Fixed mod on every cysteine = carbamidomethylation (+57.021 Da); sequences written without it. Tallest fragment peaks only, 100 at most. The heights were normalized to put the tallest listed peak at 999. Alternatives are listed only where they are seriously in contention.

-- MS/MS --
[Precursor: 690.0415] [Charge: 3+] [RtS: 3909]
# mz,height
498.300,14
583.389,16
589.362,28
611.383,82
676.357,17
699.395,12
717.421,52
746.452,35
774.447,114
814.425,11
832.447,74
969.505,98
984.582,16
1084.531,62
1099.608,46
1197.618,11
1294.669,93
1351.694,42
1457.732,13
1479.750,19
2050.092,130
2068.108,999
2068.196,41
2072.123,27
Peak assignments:
y5	589.362
y6	717.421
y7	832.447
y8	969.505
y9	1084.531
y10	1197.618
y11	1294.669
y12	1457.732
b4	498.300
b5	611.383
b6	774.447
b8	984.582
b9	1099.608
b11	1351.694
b11^2	676.357
b12	1479.750
a5	583.389
a6	746.452
prec	2068.108
Suggested sequence: RVELLYPLDHDQTSIIR [confident, 99%]
Formula: C92H150N26O28 | Calculated monoisotopic mass: 2067.1113 Da | Mass error: -4.2 ppm | Bond coverage: 9 of 16 | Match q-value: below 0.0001 | Protein match: Serpin peptidase inhibitor, clade G (C1 inhibitor), member 1 (serping1, A0A8C9Z060)

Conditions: Digestion enzyme: trypsin. The experiment used timsTOF Pro as its mass spectrometer.